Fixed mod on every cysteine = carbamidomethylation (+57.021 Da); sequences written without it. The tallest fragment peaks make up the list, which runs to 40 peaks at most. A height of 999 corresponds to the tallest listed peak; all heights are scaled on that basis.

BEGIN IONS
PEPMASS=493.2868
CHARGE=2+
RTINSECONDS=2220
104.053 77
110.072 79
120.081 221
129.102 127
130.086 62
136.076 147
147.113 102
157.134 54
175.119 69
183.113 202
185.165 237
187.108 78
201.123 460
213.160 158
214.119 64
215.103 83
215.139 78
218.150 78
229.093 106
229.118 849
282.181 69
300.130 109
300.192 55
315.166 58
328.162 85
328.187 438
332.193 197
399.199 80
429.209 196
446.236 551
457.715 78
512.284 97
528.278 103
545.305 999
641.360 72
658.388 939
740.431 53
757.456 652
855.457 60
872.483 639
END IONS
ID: IDVLVNNAK - confident
Modifications: none | Formula: C43H76N12O14 | Precursor error: -1.4 ppm | Bond coverage: 8 of 8 | From protein: Superkiller complex protein 3 (SKIC3, Q6PGP7) | Measured neutral mass: 984.559 Da | Order taken from the database: none
Explained peaks: y1 (147.113); y2 (218.150); y3 (332.193); y4 (446.236); y5 (545.305); y6 (658.388); y7 (757.456); y8 (872.483); b2 (229.118); b3 (328.187); y1-H2O (129.102); y1-NH3 (130.086); y3-NH3 (315.166); y4-NH3 (429.209); y5-NH3 (528.278); y6-NH3 (641.360); y7-NH3 (740.431); y8-NH3 (855.457); a2 (201.123); a3 (300.192); internal-VL-CO (185.165); internal-DV-CO (187.108); internal-VL (213.160); internal-VN (214.119); internal-DV (215.103); internal-NN (229.093); internal-NNA (300.130); internal-VNN (328.162); internal-VNNA (399.199)

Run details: Origin (species): Homo sapiens. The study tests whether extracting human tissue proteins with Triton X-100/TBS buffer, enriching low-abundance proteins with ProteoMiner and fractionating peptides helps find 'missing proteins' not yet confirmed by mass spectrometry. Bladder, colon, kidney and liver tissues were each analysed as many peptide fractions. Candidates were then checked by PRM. Sample details: material: kidney tissue; method: LC-MS/MS, Q Exactive HF. Fragmentation was carried out by HCD.